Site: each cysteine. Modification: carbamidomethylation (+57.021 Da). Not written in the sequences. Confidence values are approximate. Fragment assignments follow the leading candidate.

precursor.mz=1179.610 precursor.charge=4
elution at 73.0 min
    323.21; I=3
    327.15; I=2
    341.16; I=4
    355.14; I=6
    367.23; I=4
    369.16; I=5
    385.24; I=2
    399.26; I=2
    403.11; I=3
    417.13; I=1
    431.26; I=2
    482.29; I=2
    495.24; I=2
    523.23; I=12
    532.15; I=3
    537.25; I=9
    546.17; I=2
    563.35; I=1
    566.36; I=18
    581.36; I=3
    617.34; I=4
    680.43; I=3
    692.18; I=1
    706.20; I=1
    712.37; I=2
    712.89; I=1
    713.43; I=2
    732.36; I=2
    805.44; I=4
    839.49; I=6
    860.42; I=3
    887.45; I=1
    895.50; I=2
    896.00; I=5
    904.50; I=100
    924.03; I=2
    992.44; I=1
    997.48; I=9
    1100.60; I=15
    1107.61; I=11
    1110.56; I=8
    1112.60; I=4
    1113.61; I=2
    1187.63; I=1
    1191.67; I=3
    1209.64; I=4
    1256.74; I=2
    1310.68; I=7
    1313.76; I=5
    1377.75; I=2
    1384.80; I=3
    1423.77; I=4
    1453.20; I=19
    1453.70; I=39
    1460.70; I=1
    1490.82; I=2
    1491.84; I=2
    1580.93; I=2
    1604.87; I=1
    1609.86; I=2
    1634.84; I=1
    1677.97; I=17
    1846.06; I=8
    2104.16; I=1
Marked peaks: 904.50 is y16^2+ | 997.48 is y8 | 1110.56 is y9 | 1310.68 is y11 | 896.00 is y16-NH3^2+ | 805.44 is y14^2+ | 617.34 is y5 | 1209.64 is y10 | 1423.77 is y12 | 860.42 is y7 | 895.50 is y16-H2O^2+ | 431.26 is y4 | 732.36 is y6 | 1609.86 is y14 | 385.24 is int VVSV | 399.26 is int VSVL
Interpretation: (carb)-YVDGVEVHNAKTKPREEQYNSTYRVVSVLTVLHQDWLNGK [fairly high]
Mods: carbamylation on the N-terminus; Chemical formula: C209H324N60O65; Explained intensity: 39%; Backbone bonds with an ion: 11 of 39; Stretches of unproven order: Y1-R24, S27-V28, L37-K40

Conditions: The material is from Homo sapiens. Sample details: material: serum antibodies; extract: desmoglein affinity column unbound fraction; method: LC-MS/MS, Q Exactive Plus. Tandem mass spectra were obtained by HCD.